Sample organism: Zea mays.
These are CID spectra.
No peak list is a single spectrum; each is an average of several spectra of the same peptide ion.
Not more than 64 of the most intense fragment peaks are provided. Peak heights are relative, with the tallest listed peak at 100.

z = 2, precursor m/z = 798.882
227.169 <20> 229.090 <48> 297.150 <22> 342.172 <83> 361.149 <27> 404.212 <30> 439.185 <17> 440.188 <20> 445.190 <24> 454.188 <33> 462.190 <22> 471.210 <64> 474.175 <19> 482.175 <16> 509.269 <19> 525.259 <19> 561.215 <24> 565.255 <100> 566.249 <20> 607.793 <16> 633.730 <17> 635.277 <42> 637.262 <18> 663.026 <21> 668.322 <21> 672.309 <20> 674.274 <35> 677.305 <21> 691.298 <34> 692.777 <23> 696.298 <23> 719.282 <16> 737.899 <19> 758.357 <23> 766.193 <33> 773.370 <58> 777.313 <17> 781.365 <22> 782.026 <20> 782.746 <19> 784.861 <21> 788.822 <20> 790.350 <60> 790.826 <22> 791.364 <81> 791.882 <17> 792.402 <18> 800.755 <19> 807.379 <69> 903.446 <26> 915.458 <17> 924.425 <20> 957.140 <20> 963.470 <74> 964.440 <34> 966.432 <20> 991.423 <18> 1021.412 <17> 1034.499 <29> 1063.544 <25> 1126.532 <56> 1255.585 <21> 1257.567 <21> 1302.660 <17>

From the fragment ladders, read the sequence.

The 2+ precursor at m/z 798.882 corresponds to a neutral mass of 1595.749 Da.

In the y series, reading runs from the C-terminus and begins at water plus a proton (19.018):
y? 565.255: +546.237 = an unassigned stretch
y? 807.379: +242.124 = a gap that fits E + L/I, or K + N (order open)
y? 963.470: +156.091 = a gap that fits R, or G + V (order open)
y? 1126.532: +163.062 = Y
y? 1255.585: +129.053 = E
MH+ exceeds the last y ion by 341.17, corresponding to an unassigned stretch

b series (read from the N-terminus; start 1.007, a proton):
b2 229.090: +228.083 = a gap that fits M + P, or N + N (order open)
b3 342.172: +113.082 = L/I
b4 471.210: +129.038 = E
b6 691.298: +220.088 = a gap that fits G + Y (order open)
b7 790.350: +99.052 = V
b8 903.446: +113.096 = L/I

Between the cleavages of b 691.298 and y 963.470, by the precursor mass: 57.00 = G
Between the cleavages of b 903.446 and y 565.255, by the precursor mass: 129.06 = E

Result: {228.083}LEYGVLE{546.237}, incomplete where a mass is shown. L is written for L/I.

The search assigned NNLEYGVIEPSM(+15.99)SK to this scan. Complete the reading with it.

228.083: NN, 228.086 by calculation
546.237: PSM(+15.99)SK, 546.247 by calculation
Total: 1595.750 Da calculated, 1595.749 Da from the precursor.

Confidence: confident, 99%
Peak labels:
229.090,b2
342.172,b3
404.212,y4-CH4SO
454.188,b4-NH3
471.210,b4
565.255,y5
566.249,y5+i
674.274,b6-NH3
691.298,b6
790.350,b7
807.379,y7
903.446,b8
963.470,y9
1126.532,y10
1255.585,y11